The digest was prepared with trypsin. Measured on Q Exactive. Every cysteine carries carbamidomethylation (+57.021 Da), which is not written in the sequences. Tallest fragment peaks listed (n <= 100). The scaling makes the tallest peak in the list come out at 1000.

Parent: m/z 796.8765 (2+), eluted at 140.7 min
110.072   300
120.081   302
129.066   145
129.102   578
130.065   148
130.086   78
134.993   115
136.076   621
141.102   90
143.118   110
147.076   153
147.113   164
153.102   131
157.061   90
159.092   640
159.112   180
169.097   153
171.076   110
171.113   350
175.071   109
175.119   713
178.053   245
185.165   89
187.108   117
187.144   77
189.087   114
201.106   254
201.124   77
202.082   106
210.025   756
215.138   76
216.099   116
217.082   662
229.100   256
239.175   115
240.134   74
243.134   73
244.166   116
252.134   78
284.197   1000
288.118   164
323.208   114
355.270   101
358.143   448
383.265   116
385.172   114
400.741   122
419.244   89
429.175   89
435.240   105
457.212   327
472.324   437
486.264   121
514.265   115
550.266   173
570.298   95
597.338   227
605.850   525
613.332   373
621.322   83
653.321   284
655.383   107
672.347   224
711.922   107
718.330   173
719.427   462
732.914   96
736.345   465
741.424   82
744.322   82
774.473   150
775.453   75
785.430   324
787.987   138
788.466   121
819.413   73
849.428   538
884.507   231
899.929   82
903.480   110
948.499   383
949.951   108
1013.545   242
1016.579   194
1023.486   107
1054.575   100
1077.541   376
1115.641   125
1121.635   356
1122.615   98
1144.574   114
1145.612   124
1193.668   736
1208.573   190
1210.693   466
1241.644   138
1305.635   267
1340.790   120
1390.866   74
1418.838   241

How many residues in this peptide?
A total of 13 residues.

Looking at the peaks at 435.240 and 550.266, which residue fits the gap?
The difference is 115.026, which corresponds to aspartate (D), residue mass 115.027.

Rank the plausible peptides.
TDAPMEVIWDIM(ox)R (very strong)

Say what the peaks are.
{"Imm-W": 159.092, "y1+": 175.119, "a2+": 189.087, "b2+": 217.082, "b3+": 288.118, "int PME": 358.143, "b4+": 385.172, "y3+": 435.240, "int PMEV": 457.212, "y4-CH4SO+": 486.264, "int VIWD": 514.265, "y4+": 550.266, "int PMEVI": 570.298, "y10-CH4SO++": 621.322, "y10++": 653.321, "y5-CH4SO+": 672.347, "y5-H2O+": 718.330, "y5+": 736.345, "b7+": 744.322, "y6-CH4SO+": 785.430, "y6+": 849.428, "y7+": 948.499, "y8-CH4SO+": 1013.545, "y8+": 1077.541, "y9+": 1208.573, "y10-CH4SO+": 1241.644, "y10+": 1305.635}

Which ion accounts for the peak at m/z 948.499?
The peak at m/z 948.499 comes from y7+, that is, the last 7 residues (VIWDIMR), charge 1+.

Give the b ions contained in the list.
b2, b3, b4 and b7.

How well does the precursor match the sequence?
m/z calculated: 796.8760. Resulting error: +0.6 ppm.

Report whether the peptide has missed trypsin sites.
No missed sites.